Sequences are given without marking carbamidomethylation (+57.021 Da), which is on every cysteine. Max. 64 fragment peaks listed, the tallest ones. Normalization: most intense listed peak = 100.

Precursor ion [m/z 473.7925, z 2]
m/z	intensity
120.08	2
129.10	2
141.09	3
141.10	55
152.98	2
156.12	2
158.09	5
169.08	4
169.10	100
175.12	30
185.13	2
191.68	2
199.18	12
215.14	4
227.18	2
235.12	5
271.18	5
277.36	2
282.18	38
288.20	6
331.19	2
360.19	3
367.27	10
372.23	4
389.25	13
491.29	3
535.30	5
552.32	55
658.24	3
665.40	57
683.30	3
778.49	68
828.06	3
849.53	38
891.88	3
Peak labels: [(175.12, "y1"), (288.20, "y2"), (389.25, "y3"), (552.32, "y4"), (665.40, "y5"), (778.49, "y6"), (849.53, "y7"), (169.10, "b2"), (282.18, "b3"), (158.09, "y1-NH3"), (271.18, "y2-NH3"), (372.23, "y3-NH3"), (535.30, "y4-NH3"), (141.10, "a2"), (185.13, "internal AL"), (199.18, "internal LL-CO"), (215.14, "internal TL"), (227.18, "internal LL"), (491.29, "internal LLYT")]
Rank 1: PALLYTLR
How sure: 99%
Mods: none
Formula: C45H75N11O11
Precursor neutral mass: 945.570 Da
Order not shown by the fragments: none

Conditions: Species: Homo sapiens. Fragmented by HCD.